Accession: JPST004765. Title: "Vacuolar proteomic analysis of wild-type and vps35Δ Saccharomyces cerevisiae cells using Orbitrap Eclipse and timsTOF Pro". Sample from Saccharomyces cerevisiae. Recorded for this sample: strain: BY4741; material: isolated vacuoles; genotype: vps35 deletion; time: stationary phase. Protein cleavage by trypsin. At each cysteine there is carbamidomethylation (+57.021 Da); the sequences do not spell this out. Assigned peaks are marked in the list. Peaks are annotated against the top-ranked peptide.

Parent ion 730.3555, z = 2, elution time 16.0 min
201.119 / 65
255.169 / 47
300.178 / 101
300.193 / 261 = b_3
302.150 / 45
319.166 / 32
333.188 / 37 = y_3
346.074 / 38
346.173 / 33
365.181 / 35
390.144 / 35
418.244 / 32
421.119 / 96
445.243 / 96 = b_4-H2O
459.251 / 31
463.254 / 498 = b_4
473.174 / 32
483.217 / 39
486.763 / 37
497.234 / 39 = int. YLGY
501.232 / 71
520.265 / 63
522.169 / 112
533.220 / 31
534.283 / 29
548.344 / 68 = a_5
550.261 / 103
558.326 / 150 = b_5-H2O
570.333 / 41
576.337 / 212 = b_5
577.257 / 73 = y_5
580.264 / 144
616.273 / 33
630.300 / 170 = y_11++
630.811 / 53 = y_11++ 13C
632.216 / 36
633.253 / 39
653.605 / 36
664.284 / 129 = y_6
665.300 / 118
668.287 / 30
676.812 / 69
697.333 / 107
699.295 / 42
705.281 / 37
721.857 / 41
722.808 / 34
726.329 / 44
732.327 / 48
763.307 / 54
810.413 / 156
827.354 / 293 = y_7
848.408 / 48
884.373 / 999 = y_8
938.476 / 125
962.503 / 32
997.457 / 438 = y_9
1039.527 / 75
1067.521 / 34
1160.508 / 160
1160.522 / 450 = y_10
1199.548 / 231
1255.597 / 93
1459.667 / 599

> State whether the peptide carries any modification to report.
No, there is none to report.

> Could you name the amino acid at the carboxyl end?
Arginine (R)

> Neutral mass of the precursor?
Mass (neutral) 1458.696 Da, computed as (m/z − 1.00728) × 2.

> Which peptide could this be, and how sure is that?
SIVYLGYSDEASR (99%)